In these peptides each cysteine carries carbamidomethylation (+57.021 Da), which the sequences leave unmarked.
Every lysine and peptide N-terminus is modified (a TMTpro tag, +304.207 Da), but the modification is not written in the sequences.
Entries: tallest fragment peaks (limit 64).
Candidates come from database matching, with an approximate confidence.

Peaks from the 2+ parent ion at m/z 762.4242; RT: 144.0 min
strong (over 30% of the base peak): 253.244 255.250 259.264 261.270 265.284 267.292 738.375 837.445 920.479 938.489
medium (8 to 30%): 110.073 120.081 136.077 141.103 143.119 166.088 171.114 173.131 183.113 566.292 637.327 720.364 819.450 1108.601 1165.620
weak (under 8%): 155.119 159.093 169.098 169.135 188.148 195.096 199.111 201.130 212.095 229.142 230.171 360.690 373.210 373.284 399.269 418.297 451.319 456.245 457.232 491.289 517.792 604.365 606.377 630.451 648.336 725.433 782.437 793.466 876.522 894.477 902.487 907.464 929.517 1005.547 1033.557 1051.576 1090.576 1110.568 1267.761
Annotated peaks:
| m/z | ion |
|---|---|
| 373.210 | internal-ATVT |
| 456.245 | y5-NH3 |
| 566.292 | b2 |
| 637.327 | b3 |
| 720.364 | b4-H2O |
| 738.375 | b4 |
| 837.445 | b5 |
| 920.479 | b6-H2O |
| 938.489 | b6 |
| 1033.557 | b7-H2O |
| 1051.576 | b7 |
| 1090.576 | b8-H2O |
| 1108.601 | b8 |
| 1165.620 | b9 |
Sequence: TCATVTIGGINI
Confidence: 99%
Monoisotopic mass: 1522.8350 Da; Mass error: -0.7 ppm; Matched intensity: 26%; Cleavages seen: 8 of 11; Neutral mass: 1522.834 Da

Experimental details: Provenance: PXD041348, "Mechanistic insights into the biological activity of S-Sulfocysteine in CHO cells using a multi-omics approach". Taxon: Cricetulus griseus. Recorded for this sample: run type: fraction series; strain: CHO-K1 GS; material: cells; extract: tryptic peptides, high pH reversed-phase fraction; fraction: fraction 3. The proteins had been digested by trypsin. Acquired on timsTOF Pro.